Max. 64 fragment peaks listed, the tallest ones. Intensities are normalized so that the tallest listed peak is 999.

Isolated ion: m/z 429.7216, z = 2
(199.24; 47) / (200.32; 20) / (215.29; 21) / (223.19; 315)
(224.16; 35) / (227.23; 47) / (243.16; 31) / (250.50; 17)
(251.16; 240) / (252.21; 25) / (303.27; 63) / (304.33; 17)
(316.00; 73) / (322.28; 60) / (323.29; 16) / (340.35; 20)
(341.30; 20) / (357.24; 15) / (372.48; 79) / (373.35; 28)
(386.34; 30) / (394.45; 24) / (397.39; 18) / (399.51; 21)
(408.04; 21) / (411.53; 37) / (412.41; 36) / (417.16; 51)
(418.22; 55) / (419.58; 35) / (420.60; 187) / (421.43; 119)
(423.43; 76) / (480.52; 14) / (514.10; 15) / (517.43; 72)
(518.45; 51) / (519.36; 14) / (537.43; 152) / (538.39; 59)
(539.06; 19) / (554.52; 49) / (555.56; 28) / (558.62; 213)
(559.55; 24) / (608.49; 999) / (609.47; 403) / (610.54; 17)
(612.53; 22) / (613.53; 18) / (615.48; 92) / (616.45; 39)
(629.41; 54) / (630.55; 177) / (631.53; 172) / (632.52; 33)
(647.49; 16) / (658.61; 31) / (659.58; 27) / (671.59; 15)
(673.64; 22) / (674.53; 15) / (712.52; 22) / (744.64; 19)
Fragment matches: 423.43 -> y3; 537.43 -> y5; 608.49 -> y6; 251.16 -> b2; 322.28 -> b3; 712.52 -> b7; 418.22 -> b5-H2O; 223.19 -> a2; 420.60 -> prec-H2O 2+; 538.39 -> y5 isotope; 609.47 -> y6 isotope
Match: SYAGGIYK [98%]
Modifications: none | Theoretical neutral mass: 857.4283 Da | Intensity explained: 53% | Cleavages seen: 4 of 7 | Residues whose order the peaks leave open: S1-Y2, I6-Y7

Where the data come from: The sample was prepared from Selaginella moellendorffii. Recorded for this sample: run type: fraction series; material: green tissue; extract: native protein extract, size exclusion chromatography; fraction: SEC fraction 23. Protein digestion was performed with trypsin. These spectra were measured on Orbitrap Fusion Lumos. Expect fragment mass errors of up to 0.5 m/z.